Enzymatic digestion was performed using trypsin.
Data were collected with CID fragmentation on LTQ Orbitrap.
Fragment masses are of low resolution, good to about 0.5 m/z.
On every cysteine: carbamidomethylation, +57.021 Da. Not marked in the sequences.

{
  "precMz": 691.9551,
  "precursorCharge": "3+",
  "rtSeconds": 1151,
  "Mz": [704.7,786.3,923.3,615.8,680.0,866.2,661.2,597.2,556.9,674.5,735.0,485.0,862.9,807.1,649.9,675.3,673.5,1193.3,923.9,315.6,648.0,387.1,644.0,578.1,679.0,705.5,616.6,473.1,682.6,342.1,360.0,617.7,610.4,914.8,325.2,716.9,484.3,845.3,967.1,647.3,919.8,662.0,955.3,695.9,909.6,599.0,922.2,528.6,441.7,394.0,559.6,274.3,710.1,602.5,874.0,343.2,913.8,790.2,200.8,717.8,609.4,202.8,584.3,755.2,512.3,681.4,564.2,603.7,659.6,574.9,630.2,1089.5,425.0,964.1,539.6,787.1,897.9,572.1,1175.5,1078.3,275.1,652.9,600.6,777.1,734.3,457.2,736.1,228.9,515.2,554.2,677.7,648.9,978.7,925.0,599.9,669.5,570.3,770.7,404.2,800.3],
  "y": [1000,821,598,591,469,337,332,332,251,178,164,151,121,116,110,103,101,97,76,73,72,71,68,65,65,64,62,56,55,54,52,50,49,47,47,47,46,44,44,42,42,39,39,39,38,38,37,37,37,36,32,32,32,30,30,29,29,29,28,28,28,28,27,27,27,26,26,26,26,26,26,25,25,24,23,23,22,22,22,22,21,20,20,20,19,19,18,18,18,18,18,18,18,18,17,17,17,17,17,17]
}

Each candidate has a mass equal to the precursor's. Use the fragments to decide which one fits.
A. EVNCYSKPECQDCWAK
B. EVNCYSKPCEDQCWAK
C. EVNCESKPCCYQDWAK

A, which is EVNCYSKPECQDCWAK.

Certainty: near certain, 99%
Fragment ions: 679.0 = y5, 807.1 = y6, 967.1 = y7, 1193.3 = y9, 597.2 = y9^2, 661.2 = y10^2, 704.7 = y11^2, 786.3 = y12^2, 866.2 = y13^2, 923.3 = y14^2, 615.8 = y14^3, 485.0 = b4-H2O, 648.0 = b5-H2O, 735.0 = b6-H2O, 648.9 = b5-H2O iso1, 736.1 = b6-H2O iso1